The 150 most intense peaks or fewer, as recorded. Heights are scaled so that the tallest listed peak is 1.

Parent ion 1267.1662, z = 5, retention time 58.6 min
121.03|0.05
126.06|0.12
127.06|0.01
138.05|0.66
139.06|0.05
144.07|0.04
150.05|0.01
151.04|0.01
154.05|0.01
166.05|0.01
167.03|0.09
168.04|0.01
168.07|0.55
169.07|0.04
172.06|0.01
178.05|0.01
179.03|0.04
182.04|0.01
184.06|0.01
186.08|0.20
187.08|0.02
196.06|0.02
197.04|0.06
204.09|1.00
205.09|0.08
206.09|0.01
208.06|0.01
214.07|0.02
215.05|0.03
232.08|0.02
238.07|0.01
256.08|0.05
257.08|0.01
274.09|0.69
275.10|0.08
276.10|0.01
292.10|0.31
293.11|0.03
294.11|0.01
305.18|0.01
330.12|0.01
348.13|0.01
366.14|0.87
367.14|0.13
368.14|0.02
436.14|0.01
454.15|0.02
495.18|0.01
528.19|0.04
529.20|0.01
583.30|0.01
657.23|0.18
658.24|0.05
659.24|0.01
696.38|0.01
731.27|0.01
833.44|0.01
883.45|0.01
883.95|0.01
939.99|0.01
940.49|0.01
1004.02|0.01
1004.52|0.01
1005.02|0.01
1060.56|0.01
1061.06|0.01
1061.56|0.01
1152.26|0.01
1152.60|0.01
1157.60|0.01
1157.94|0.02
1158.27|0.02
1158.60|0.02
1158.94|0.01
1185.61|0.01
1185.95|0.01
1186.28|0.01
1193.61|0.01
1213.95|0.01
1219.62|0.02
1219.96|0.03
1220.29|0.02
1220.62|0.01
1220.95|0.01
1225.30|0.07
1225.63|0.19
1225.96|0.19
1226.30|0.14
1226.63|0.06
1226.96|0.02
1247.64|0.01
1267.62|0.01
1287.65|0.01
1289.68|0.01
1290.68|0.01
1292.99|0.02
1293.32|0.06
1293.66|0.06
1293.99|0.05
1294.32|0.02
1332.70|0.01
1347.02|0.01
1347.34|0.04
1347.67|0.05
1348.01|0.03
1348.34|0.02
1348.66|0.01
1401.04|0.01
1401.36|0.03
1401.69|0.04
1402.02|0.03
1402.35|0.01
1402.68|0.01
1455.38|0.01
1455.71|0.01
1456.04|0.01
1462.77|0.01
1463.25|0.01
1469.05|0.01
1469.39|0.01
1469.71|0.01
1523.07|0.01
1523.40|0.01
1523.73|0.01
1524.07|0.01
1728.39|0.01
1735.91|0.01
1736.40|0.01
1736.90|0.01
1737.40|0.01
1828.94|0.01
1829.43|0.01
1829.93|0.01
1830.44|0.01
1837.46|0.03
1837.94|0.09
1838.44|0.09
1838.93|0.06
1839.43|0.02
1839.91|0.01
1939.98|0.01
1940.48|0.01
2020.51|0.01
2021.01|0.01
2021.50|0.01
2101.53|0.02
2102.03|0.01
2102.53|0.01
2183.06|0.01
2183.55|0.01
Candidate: unknown
Precursor neutral mass: 6330.795 Da

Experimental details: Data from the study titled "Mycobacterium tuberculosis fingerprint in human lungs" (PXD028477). Species in the dataset: Homo sapiens and Mycobacterium tuberculosis H37Rv. The sample: material: exhaled breath condensate; extract: total protein, trypsin digest. Protein digestion was performed with trypsin. Data acquired on Q Exactive HF-X.